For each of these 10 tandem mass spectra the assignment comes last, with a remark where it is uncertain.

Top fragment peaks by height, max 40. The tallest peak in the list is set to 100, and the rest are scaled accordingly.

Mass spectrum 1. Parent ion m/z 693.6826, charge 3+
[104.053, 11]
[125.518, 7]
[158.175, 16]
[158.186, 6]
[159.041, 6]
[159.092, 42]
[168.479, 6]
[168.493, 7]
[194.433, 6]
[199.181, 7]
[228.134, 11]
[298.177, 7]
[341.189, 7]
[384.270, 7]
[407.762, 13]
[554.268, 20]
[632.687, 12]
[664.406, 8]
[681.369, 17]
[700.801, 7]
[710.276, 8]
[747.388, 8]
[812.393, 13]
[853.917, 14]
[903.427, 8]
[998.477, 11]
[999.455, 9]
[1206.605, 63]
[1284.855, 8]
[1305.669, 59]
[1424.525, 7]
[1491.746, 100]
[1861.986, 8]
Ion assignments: Imm-M 104.053, Imm-W 159.092, b3 298.177, y6++ 341.189, b7 664.406, y6 681.369, y9 998.477
Candidate: SPLLGPVSSGWGEMPNVHSK, high, 90%

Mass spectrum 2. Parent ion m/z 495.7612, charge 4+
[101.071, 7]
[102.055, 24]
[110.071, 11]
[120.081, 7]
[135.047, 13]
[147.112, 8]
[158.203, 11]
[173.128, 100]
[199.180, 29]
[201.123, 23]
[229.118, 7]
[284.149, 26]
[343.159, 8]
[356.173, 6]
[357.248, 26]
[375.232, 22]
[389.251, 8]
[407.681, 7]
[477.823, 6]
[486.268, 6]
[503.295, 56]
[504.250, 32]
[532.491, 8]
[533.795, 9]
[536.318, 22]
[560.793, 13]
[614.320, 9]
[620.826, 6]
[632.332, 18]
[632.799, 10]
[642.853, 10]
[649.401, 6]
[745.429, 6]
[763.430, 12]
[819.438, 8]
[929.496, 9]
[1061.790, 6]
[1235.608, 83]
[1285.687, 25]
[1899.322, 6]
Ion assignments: Imm-Q 101.071, Imm-E 102.055, Imm-H 110.071, y3 375.232, y4-NH3 486.268, y4 503.295, b9++ 504.250, b10++ 560.793, y5-H2O 614.320, y5 632.332, y6 745.429, b7 819.438, b11 1235.608
Candidate: KVEHPVEMGLDLEQSLR, high, 90%

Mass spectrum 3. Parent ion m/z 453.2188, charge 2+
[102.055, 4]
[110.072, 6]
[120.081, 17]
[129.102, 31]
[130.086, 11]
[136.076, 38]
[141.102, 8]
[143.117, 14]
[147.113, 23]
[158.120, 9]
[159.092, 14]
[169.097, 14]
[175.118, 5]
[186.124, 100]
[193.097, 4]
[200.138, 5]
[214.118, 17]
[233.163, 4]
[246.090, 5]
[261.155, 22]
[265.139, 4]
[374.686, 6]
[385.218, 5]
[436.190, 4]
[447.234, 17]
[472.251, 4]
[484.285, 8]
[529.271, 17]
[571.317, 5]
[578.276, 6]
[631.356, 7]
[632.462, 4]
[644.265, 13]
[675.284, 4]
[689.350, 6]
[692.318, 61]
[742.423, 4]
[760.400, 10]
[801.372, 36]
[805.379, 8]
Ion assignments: y1-H2O 129.102, y1-NH3 130.086, y1 147.113, Imm-W 159.092, a2 186.124, b2 214.118, internal-NM 246.090, y2 261.155, y3 447.234, y4 578.276, y5-NH3 675.284, y5 692.318
Candidate: NVNMWNK, very high, 99%

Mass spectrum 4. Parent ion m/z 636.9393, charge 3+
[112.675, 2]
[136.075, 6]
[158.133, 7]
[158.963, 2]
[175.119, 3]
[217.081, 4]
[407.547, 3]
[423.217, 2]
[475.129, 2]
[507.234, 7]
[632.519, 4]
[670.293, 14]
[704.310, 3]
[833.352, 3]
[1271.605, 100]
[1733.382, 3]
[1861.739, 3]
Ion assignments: Imm-Y 136.075, y1 175.119, y4 507.234, y5 670.293, b7 704.310, b8 833.352
Candidate: NKASESSEQDYYSNMR, high, 90%

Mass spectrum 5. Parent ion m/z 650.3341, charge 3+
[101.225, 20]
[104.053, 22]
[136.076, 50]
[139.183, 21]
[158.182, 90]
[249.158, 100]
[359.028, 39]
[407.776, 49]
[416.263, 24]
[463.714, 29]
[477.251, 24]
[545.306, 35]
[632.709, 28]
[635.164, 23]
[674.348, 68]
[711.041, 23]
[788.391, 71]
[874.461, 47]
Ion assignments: Imm-Y 136.076, a2 249.158, y3 416.263, y4 545.306, y5 674.348, y14++ 788.391, y7 874.461
Candidate: YIPTEDVSGLSLEEQLR, high, 90%

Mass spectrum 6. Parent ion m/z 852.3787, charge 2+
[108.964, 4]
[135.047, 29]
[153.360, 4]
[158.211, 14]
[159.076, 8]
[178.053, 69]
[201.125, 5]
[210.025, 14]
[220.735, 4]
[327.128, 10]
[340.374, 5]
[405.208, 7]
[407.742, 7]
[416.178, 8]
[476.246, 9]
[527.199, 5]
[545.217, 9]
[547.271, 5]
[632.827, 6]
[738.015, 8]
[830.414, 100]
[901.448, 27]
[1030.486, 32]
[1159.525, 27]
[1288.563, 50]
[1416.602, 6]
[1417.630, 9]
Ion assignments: a2 159.076, b4-H2O 327.128, y3 405.208, b5 416.178, y4 476.246, b6-H2O 527.199, b6 545.217, y5 547.271, y7 830.414, y8 901.448, y9 1030.486, y10 1159.525, y11 1288.563
Candidate: DATGAEEEAPWAATER, high, 90%

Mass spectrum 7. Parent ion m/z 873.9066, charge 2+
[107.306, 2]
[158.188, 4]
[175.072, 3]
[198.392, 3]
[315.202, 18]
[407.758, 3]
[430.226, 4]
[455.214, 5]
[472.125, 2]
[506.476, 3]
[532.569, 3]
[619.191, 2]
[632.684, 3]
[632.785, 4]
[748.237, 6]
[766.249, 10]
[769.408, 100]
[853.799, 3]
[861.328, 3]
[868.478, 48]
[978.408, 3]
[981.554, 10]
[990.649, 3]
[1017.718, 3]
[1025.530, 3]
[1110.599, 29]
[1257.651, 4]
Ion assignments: a2 175.072, y3 315.202, y4 430.226, internal-PIED 455.214, b5-H2O 472.125, b6-H2O 619.191, b7-H2O 748.237, b7 766.249, y7 769.408, b8-H2O 861.328, y8 868.478, b9 978.408, y9 981.554, y10 1110.599, y11 1257.651
Candidate: SDDDGFEIVPIEDPAK, high, 90%

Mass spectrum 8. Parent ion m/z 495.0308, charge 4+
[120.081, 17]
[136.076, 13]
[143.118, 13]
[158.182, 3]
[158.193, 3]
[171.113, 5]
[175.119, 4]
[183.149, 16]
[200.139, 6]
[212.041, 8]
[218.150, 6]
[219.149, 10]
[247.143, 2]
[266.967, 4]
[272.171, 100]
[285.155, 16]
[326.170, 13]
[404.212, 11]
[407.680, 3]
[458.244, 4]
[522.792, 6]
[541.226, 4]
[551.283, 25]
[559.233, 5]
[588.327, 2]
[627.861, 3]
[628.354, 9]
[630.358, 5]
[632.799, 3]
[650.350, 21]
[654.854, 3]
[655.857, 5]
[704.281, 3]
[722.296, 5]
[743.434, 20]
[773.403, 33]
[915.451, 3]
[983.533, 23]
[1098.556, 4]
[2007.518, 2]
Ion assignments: a2 143.118, b2 171.113, y1 175.119, y2 272.171, b3 285.155, internal-PLD 326.170, y9++ 522.792, y11++ 627.861
Candidate: AVNIPLDPLPGHPLRDPR, high, 90%

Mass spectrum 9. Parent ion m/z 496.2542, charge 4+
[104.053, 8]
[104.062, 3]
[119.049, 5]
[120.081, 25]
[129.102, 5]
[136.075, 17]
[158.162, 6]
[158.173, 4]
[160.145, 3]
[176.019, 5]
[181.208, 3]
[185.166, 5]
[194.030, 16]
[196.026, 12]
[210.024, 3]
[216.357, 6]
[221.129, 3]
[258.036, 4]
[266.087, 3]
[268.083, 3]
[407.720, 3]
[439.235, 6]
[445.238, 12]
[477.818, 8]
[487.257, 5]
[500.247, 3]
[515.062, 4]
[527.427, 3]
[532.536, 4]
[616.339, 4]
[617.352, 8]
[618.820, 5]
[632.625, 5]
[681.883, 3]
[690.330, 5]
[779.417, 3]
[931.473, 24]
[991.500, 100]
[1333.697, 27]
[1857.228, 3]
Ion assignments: Imm-F 120.081, Imm-Y 136.075, y10-H2O++ 487.257, b8 991.500
Candidate: YTFHEVITAGSDASSKLR, low, 55%

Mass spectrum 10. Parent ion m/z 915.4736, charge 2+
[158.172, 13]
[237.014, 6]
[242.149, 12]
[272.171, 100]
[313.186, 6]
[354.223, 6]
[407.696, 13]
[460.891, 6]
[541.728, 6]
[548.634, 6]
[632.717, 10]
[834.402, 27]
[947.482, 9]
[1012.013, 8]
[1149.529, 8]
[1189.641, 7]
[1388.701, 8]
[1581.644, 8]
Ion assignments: b2 242.149, y2 272.171, b3 313.186, y7 834.402, y8 947.482, y10 1189.641, y12 1388.701
Candidate: LQAEAQELLGYQVDPR, high, 90%

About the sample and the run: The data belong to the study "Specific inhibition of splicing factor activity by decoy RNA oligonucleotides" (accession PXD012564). Sample: Homo sapiens. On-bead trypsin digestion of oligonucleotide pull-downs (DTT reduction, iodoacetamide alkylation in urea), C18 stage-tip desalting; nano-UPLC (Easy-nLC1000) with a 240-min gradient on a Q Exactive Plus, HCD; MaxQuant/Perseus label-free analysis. The protease used was trypsin. Note that fragments of known charge are reported as if singly charged.